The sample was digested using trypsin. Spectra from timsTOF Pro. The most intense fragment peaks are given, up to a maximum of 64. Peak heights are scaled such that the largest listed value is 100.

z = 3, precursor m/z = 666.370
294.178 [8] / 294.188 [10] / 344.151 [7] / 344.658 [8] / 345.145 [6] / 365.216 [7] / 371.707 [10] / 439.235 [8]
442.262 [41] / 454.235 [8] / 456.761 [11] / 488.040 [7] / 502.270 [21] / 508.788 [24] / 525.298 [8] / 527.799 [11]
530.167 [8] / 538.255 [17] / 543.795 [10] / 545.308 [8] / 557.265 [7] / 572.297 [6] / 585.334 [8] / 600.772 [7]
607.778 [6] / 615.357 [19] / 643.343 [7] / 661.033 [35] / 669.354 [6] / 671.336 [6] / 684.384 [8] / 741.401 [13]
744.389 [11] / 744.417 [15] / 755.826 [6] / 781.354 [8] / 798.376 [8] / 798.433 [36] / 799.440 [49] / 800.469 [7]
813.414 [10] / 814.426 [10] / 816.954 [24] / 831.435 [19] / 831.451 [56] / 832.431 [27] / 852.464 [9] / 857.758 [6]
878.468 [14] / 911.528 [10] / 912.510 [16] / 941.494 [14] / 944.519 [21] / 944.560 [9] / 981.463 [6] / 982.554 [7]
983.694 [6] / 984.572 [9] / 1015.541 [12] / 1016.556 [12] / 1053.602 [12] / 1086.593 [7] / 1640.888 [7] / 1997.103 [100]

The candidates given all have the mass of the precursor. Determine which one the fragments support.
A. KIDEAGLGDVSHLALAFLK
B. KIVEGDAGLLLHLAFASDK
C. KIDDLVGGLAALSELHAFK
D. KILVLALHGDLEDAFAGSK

C - KIDDLVGGLAALSELHAFK.

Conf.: very strong
Labelled peaks: 294.18 [y2]; 365.22 [y3]; 454.24 [b4-H2O]; 502.27 [y4]; 543.80 [y10^2+]; 585.33 [b5]; 615.36 [y5]; 684.38 [b6]; 741.40 [b7]; 744.42 [y6]; 798.43 [b8]; 813.41 [y7-H2O]; 816.95 [b16^2+]; 831.44 [y7]; 852.46 [b17^2+]; 878.47 [y17^2+]; 911.53 [b9]; 944.52 [y8]; 982.55 [b10]; 1015.54 [y9]; 1053.60 [b11]; 1086.59 [y10]; 1640.89 [y16]; 1997.10 [parent]